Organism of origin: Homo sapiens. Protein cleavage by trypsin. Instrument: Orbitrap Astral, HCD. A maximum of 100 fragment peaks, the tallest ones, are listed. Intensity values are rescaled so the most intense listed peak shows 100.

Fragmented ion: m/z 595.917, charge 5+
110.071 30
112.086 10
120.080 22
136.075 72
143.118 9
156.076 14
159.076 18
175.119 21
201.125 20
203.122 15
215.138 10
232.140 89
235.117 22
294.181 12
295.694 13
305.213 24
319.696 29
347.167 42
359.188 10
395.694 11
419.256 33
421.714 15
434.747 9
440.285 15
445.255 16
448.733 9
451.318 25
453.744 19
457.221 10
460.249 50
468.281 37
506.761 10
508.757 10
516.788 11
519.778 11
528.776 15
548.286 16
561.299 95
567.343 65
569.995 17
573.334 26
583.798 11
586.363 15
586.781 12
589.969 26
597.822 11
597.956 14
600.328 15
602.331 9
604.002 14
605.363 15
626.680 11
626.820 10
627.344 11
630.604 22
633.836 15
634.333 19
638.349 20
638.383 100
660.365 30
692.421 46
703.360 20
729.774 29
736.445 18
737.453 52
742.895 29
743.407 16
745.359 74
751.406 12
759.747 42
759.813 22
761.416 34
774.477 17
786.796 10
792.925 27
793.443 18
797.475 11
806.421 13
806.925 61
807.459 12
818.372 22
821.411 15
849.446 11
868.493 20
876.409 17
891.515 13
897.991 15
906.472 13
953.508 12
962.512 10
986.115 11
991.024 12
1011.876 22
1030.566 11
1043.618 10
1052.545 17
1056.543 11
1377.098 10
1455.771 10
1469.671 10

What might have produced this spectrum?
{"(+304.21)-YVAVMPPHIGDQPLTGAYTVTLDGR": 0.99}

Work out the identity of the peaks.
{"110.071": "imm(H)", "112.086": "imm(R-NH3)", "136.075": "imm(Y)", "159.076": "int. TG", "175.119": "y1", "201.125": "int. TV", "215.138": "int. LT", "232.140": "y2", "235.117": "int. PH", "305.213": "intact tag", "347.167": "y3", "440.285": "a1", "445.255": "int. PPHI", "453.744": "y8-H2O²⁺", "460.249": "y4", "468.281": "b1", "561.299": "y5", "567.343": "b2", "600.328": "b8²⁺", "633.836": "y12²⁺", "634.333": "y12²⁺ 13C", "638.383": "b3", "660.365": "y6", "703.360": "y20³⁺", "737.453": "b4", "742.895": "b11²⁺", "743.407": "y7-H2O", "761.416": "y7", "806.925": "b12²⁺", "868.493": "b5", "906.472": "y8-H2O", "953.508": "b15-H2O²⁺", "962.512": "b15²⁺", "991.024": "b16²⁺", "1052.545": "y10"}